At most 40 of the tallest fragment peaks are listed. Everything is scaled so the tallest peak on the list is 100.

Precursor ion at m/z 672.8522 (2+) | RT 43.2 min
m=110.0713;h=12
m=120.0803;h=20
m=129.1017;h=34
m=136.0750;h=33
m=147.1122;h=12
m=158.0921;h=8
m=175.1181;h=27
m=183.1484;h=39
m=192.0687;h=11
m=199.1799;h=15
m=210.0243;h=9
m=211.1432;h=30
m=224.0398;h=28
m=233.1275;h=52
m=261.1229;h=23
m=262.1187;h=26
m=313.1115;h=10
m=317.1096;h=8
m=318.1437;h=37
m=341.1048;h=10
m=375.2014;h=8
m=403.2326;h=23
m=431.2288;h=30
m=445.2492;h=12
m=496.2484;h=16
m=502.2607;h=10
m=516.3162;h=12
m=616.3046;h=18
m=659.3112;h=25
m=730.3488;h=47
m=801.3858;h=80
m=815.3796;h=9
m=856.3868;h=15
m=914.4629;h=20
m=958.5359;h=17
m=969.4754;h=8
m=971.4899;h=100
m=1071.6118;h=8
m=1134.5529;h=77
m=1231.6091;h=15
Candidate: LPYGLAAYAYSR
Posterior probability: 99%
Lower-ranked matches: none
Mods: none; Molecular formula: C64H93N15O17; Precursor mass error: +1.8 ppm; Intensity explained: 71%; Observed mass: 1343.690 Da; Order taken from the database: A9-S11
Matched peaks:
y_1: 175.1181
y_4: 496.2484
y_5: 659.3112
y_6: 730.3488
y_7: 801.3858
y_8: 914.4629
y_9: 971.4899
y_10: 1134.5529
y_11: 1231.6091
y_11++: 616.3046
b_2: 211.1432
b_4: 431.2288
y_1-NH3: 158.0921
a_2: 183.1484
a_4: 403.2326
internal PY-CO: 233.1275
internal PY: 261.1229
internal PYG: 318.1437
internal PYGLA: 502.2607
imm. Y: 136.0750

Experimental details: The digest was prepared with trypsin. The spectra were recorded on Q Exactive HF.